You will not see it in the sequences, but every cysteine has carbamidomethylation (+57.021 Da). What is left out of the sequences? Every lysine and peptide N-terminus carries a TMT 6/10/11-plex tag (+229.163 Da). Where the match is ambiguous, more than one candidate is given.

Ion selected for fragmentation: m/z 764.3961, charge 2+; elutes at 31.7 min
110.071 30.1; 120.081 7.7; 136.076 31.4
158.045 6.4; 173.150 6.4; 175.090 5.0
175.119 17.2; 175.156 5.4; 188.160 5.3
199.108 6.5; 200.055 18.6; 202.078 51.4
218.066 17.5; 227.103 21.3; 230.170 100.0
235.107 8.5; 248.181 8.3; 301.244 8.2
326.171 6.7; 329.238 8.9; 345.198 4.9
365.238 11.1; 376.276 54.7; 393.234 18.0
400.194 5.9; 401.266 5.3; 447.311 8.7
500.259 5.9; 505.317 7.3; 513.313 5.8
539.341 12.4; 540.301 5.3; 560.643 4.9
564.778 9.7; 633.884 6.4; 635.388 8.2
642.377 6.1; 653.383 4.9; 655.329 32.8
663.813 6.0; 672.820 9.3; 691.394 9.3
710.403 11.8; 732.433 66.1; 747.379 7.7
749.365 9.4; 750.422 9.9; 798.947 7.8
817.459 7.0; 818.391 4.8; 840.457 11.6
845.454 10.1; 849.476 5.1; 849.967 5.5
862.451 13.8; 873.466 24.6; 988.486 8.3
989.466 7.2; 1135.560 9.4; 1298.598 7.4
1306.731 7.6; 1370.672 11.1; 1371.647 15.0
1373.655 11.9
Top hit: YFDYGNYK - 99%
Modifications: only the fixed ones
Chemical formula: C68[13C]8H104N12[15N]2O19
Calculated monoisotopic mass: 1526.7811 Da
Mass error: -2.3 ppm
Bond coverage: 7 of 7
Neutral mass: 1526.778 Da
Order not fixed by the main ion series: none
Peaks accounted for:
m/z 120.081: immonium F
m/z 136.076: immonium Y
m/z 230.170: intact tag
m/z 365.238: a1
m/z 376.276: y1
m/z 393.234: b1
m/z 539.341: y2
m/z 540.301: b2
m/z 653.383: y3
m/z 655.329: b3
m/z 710.403: y4
m/z 818.391: b4
m/z 873.466: y5
m/z 988.486: y6
m/z 1135.560: y7

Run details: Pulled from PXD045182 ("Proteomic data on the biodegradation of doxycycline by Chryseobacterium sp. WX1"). The sample was obtained from Chryseobacterium sp. P567. Experimental condition: strain: WX1; material: cells; time: 24 h; medium: doxycycline degradation medium. The digesting enzyme was trypsin. Acquisition: HCD on Orbitrap Exploris 480.